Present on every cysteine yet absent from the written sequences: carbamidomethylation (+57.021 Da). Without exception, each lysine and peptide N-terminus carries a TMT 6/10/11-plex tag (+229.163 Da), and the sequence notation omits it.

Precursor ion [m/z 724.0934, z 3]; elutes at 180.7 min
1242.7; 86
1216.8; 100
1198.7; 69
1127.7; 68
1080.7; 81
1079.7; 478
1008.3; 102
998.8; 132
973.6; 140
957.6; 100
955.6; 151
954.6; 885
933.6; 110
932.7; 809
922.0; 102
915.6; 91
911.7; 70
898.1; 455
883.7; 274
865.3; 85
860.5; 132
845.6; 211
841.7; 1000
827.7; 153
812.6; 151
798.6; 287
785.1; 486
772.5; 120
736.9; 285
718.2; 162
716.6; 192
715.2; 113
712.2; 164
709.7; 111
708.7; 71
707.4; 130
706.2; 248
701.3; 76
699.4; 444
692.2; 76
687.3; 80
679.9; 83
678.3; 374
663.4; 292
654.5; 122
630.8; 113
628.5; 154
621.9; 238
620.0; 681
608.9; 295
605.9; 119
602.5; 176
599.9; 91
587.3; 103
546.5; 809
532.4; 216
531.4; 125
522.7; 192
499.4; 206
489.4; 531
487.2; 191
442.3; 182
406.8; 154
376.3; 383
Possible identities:
  SLTPALAAHFSENLIK (99%)
PTMs: only the fixed ones
Molecular formula: C94[13C]8H166N22[15N]2O27
Backbone bonds with an ion: 13 of 15
Protein match: WW domain-containing adapter protein with coiled-coil (WAC, Q9BTA9)
Position in protein: 554-569
Organism: Homo sapiens
Order taken from the database: S1-T3
Fragment annotation:
mz,ion
376.3,y1 +K
489.4,y2 +I
602.5,y3 +L
716.6,y4 +N
845.6,y5 +E
932.7,y6 +S
1079.7,y7 +F
1216.8,y8 +H
608.9,y8++
679.9,y10++ +AA
531.4,b3 +SLT
628.5,b4 +P
699.4,b5 +A
812.6,b6 +L
883.7,b7 +A
954.6,b8 +A
546.5,b9++ +H
620.0,b10++ +F
663.4,b11++ +S
785.1,b13++ +EN
841.7,b14++ +L
898.1,b15++ +I
915.6,y6-NH3
1198.7,y8-H2O
654.5,b11-H2O++
718.2,prec-H2O+++
933.6,y6 iso1
955.6,b8 iso1
1080.7,y7 iso1

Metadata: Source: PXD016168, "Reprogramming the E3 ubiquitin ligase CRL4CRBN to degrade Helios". Organism of origin: Homo sapiens. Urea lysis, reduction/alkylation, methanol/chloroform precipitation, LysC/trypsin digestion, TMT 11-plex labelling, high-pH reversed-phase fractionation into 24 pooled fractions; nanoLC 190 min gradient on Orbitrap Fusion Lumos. The protease used was trypsin. Setup: Orbitrap Fusion Lumos, CID. Fragment masses are of low resolution, good to about 0.5 m/z.